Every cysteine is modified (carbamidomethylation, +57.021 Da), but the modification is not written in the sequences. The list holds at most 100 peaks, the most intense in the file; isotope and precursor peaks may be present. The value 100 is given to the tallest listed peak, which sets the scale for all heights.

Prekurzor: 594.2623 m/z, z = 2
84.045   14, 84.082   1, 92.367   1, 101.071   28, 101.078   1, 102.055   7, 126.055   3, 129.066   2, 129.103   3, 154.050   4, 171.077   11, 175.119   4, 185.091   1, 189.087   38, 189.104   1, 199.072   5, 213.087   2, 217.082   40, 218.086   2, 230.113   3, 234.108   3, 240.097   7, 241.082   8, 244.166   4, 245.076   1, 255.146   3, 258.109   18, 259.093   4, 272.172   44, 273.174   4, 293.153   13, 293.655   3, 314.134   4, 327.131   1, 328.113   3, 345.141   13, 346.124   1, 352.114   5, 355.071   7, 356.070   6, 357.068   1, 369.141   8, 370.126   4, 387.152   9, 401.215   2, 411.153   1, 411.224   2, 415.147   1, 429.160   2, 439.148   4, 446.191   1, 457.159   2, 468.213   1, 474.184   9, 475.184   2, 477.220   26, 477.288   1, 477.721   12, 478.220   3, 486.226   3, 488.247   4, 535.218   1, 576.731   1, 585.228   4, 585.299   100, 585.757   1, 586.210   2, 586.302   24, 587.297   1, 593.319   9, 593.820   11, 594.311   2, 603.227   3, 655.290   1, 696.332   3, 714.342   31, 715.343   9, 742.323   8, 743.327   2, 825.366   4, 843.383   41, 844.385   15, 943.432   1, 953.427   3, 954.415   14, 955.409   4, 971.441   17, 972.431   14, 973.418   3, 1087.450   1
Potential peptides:
* SEQEEPSEPR: very high, 99%
Modifications: none; Chemical formula: C47H74N14O22; Calculated mass: 1186.5102 Da; Precursor error: -0.1 ppm; Matched intensity: 81%; Cleavages seen: 8 of 9; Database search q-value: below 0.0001; Protein match: Class II aldolase/adducin N-terminal domain-containing protein (NEZAVI_LOCUS7569, A0A9P0H9I8); Position in protein: 623-632; Precursor neutral mass: 1186.510 Da
Peak assignments: 84.045: imm(E-H2O), 101.071: imm(Q), 102.055: imm(E), 175.119: y1, 185.091: internal PS, 189.087: a2, 199.072: b2-H2O, 217.082: b2, 218.086: b2 M+1, 230.113: internal EQ-CO, 240.097: internal EQ-H2O, 241.082: internal EE-H2O, 255.146: y2-NH3, 258.109: internal EQ, 259.093: internal EE, 272.172: y2, 273.174: y2 M+1, 293.153: y5 2+, 293.655: y5 2+ M+1, 314.134: internal EPS, 327.131: b3-H2O, 328.113: b3-NH3, 345.141: b3, 369.141: internal EQE-H2O, 387.152: internal EQE, 401.215: y3, 446.191: a4, 457.159: b4-NH3, 474.184: b4, 475.184: b4 M+1, 477.220: y8-H2O 2+, 477.721: y8-H2O 2+ M+1, 478.220: y8-H2O 2+ M+2, 486.226: y8 2+, 488.247: y4, 585.299: y5, 586.302: y5 M+1, 603.227: b5, 696.332: y6-H2O, 714.342: y6, 715.343: y6 M+1, 843.383: y7, 844.385: y7 M+1, 953.427: y8-H2O, 954.415: y8-NH3, 971.441: y8

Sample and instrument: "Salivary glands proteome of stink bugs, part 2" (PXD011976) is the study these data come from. The biological source of the sample is Nezara viridula. The sample: material: salivary glands; sex and stage: mature female; extract: soluble protein extract, trypsin digest. The protease here was trypsin. Spectrometer: Q Exactive Plus.